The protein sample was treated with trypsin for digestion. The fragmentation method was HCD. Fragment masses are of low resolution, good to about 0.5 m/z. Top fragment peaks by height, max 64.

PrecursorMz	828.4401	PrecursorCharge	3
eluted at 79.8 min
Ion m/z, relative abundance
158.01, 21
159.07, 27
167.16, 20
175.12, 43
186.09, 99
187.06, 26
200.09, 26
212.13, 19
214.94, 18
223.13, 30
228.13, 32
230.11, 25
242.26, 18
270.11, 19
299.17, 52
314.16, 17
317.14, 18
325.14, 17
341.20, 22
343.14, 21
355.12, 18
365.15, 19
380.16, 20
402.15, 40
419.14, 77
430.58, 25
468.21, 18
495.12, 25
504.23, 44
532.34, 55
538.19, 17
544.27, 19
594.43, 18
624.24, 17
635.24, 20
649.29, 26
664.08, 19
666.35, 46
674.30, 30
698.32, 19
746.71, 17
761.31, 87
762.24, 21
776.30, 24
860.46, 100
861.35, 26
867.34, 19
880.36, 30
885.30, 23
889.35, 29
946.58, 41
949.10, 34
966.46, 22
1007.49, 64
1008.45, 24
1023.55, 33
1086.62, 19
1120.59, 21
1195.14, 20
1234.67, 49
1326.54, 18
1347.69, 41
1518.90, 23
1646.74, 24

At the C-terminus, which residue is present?
That is arginine (R).

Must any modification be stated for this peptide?
Yes, the peptide carries carbamidomethylation on H15.

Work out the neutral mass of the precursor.
First m/z − 1.00728, then × 3: 2482.298 Da.

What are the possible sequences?
TKLEDHLEGIINIFH[Carbamidomethyl]QYSIR
Posterior probability: 0.90
Close rivals: -

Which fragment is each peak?
175.12 y1; 538.19 y4; 666.35 y5; 860.46 y6; 1007.49 y7; 504.23 y7++; 1120.59 y8; 1234.67 y9; 1347.69 y10; 674.30 y10++; 1646.74 y13; 880.36 y14++; 949.10 y15++; 230.11 b2; 343.14 b3; 419.14 b7++; 966.46 b8; 1023.55 b9; 158.01 y1-NH3; 649.29 y5-NH3; 212.13 b2-H2O; 270.11 y2-H2O or y4++; 861.35 y6 isotope; 1008.45 y7 isotope

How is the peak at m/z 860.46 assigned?
The peak at m/z 860.46 is the ion y6, which here means the last 6 residues (HQYSIR), charge 1+.

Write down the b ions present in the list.
b2, b3, b7, b8 and b9.

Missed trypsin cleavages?
The sequence shows 1: after K2.

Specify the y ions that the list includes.
y1, y4, y5, y6, y7, y8, y9, y10, y13, y14 and y15.